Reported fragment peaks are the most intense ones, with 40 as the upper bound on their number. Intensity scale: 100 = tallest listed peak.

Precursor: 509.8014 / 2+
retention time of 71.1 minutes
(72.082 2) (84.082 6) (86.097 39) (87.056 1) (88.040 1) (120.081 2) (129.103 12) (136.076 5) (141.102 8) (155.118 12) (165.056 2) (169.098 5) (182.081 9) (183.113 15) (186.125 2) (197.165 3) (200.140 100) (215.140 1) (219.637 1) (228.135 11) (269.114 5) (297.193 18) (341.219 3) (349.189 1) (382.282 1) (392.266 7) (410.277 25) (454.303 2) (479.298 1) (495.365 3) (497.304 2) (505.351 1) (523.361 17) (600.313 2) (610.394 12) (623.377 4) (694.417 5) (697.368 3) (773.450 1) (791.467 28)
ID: NIPAKILSY
Conf.: very strong, 98%
PTMs: none; Formula: C48H79N11O13; Calculated mass: 1017.5859 Da; Error: +2.3 ppm; Explained intensity: 79%; Cleavages seen: 5 of 8; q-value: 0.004; Source protein: DNA topoisomerase 1 (TOP1, P11387); Location: 611-619; Species: Homo sapiens
Matched peaks:
  84.08 imm(K-NH3)
  86.10 imm(L/I)
  87.06 a1
  136.08 imm(Y)
  141.10 internal PA-CO
  169.10 internal PA
  182.08 y1
  200.14 a2
  228.14 b2
  269.11 y2
  297.19 a3
  410.28 internal IPAK
  523.36 internal PAKIL
  610.39 internal PAKILS
  623.38 y5
  694.42 y6
  773.45 y7-H2O
  791.47 y7

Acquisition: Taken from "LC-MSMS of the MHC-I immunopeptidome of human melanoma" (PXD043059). Sampled organism(s): Homo sapiens. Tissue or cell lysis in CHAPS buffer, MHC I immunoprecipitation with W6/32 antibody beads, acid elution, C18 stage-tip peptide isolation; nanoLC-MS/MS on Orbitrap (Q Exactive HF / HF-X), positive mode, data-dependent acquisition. Sample conditions: extract: MHC class I immunoprecipitated peptides. No digest: the peptides were measured without adding a protease.